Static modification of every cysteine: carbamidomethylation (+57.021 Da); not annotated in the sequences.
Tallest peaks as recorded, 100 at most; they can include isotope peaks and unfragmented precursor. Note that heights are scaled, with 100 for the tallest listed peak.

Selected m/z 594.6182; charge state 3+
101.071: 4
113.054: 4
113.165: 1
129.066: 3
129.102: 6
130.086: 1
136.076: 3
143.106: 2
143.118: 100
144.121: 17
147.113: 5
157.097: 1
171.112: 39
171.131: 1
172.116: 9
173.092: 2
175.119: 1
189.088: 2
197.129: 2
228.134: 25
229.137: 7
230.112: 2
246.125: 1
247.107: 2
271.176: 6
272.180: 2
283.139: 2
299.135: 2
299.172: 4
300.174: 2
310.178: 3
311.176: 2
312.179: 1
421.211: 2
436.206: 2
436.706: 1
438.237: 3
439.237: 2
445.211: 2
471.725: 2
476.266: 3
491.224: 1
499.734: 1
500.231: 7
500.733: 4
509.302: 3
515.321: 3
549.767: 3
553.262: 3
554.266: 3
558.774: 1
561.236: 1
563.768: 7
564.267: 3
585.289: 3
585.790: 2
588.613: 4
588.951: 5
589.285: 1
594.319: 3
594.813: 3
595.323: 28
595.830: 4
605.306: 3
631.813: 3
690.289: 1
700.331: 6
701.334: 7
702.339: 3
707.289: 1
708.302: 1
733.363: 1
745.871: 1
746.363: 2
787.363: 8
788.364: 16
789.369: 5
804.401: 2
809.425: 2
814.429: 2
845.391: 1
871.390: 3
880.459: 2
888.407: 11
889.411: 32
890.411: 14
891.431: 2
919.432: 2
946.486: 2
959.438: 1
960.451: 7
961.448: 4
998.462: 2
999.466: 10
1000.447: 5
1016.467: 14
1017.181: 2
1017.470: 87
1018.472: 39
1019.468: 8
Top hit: QYDLSQKDAQEAMVR
Match confidence: 0.90
PTMs: none
Calculated monoisotopic mass: 1780.8414 Da
Precursor mass error: -4.8 ppm
Order not fixed by the main ion series: Q1-Y2, D3-L4, S5-K7, A12-V14
Annotation: b8-H2O 960.451; precursor-H2O 3+ isotope 588.951; a1 101.071; precursor-H2O 3+ 588.613; b8-H2O isotope 961.448; y11 2+ 631.813; y4 476.266; y5 605.306; imm. Y 136.076; y8 919.432; precursor 2+ 891.431; y7 804.401; y1 175.119; y6 733.363; y13 2+ 745.871; precursor-H2O 3+ 2nd isotope 589.285
Probably mixed in: AVGATSFDQYK, 2+, precursor 593.79. Ions: y1 147.113; b2 171.112; b3 228.134; b4 299.172; y2 310.178; y3 438.237; y4 553.262; y5 700.331; y6 787.363; y7 888.407; y9 1016.467

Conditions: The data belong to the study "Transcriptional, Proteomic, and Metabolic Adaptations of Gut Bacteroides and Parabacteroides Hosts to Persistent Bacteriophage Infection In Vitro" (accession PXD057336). Proteins were proteolysed with trypsin. Mass spectrometer: Orbitrap Exploris 480. Fragmentation method: HCD.